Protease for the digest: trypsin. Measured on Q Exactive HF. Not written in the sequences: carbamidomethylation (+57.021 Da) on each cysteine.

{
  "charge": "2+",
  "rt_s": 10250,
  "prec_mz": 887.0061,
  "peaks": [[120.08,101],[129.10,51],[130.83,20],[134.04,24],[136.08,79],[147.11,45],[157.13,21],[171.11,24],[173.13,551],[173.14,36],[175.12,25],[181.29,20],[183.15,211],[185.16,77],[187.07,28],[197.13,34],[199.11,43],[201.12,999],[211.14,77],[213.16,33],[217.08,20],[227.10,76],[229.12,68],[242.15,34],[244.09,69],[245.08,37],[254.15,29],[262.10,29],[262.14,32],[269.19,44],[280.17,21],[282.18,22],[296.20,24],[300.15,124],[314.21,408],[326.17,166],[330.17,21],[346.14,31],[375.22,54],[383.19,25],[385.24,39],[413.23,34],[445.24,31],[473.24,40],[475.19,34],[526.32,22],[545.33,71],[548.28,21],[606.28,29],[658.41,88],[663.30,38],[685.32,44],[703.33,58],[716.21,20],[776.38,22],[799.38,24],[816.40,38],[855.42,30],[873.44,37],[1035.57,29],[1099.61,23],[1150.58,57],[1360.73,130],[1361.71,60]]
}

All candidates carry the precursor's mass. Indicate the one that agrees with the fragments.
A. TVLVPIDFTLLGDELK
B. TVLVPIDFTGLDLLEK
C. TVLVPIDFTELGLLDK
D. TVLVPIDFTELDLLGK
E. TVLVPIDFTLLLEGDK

Choice C, TVLVPIDFTELGLLDK.

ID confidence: almost certain
Annotated peaks:
ion	m/z
b2	201.12
a2	173.13
b3	314.21
int PI-CO	183.15
int PID	326.17
y12	1360.73
int ELG	300.15
F immonium	120.08
y6	658.41
int VL-CO	185.16
int PI	211.14
y5	545.33
int ID	229.12
int PIDFTE	703.33
y10	1150.58
y3	375.22
y1-H2O	129.10
y1	147.11
int PIDF	473.24
int VP	197.13
int VL	213.16
y2	262.14
y9	1035.57
b3-H2O	296.20
int LG	171.11